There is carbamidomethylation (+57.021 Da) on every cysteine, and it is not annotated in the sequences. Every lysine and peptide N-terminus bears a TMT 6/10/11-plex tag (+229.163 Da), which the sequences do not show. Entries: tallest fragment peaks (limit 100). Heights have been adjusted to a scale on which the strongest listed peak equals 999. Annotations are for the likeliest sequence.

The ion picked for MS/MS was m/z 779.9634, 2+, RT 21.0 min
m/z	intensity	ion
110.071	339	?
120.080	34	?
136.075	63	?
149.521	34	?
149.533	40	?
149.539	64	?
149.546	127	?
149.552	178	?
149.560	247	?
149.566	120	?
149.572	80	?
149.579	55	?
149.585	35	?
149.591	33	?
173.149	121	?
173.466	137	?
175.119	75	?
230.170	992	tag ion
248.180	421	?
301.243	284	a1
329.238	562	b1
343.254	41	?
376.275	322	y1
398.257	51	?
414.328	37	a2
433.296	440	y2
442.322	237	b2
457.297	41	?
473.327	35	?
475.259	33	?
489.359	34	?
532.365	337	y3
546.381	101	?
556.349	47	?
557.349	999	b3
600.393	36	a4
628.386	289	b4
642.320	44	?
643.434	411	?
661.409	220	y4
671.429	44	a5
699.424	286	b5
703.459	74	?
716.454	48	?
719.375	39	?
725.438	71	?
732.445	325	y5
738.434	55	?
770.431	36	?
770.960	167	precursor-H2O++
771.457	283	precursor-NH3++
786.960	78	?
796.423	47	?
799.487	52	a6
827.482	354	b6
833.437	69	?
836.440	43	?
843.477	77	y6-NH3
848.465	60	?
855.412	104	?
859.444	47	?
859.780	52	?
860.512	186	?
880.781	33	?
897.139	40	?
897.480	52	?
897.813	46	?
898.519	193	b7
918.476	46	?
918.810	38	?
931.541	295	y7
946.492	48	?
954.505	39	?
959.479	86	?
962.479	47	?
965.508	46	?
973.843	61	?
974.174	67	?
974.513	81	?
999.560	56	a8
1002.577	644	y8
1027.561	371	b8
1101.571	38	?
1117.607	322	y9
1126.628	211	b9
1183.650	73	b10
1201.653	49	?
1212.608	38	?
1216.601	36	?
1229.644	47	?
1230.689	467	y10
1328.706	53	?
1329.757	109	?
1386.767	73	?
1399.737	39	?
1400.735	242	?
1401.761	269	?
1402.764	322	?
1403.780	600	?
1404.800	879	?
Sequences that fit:
1. VLDAAQAEVGK, 0.99
PTMs: only the fixed ones
Formula: C63[13C]8H121N15[15N]2O21
Monoisotopic mass: 1557.9132 Da
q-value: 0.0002
From protein: Thiaminase-2/PQQC domain-containing protein (CTHT_0035710, G0S707)
Location: 237-247
Protein's organism: Chaetomium thermophilum
Measured neutral mass: 1557.912 Da
Residues whose order the peaks leave open: none

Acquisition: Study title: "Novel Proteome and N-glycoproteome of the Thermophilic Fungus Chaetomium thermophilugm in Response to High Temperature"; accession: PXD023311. The sample derives from Thermochaetoides thermophila. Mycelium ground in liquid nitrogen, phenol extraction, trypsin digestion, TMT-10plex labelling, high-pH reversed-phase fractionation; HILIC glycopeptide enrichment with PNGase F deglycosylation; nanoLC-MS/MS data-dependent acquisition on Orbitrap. Sample details: strain: CGMCC 3.17990; material: mycelium; medium: CCM medium; time: 3 days growth; temperature: 30, 50 and 55 °C mixed in one TMT set; fraction: 15. Proteins were subjected to digestion with trypsin. Spectra from Q Exactive Plus, fragmentation method HCD.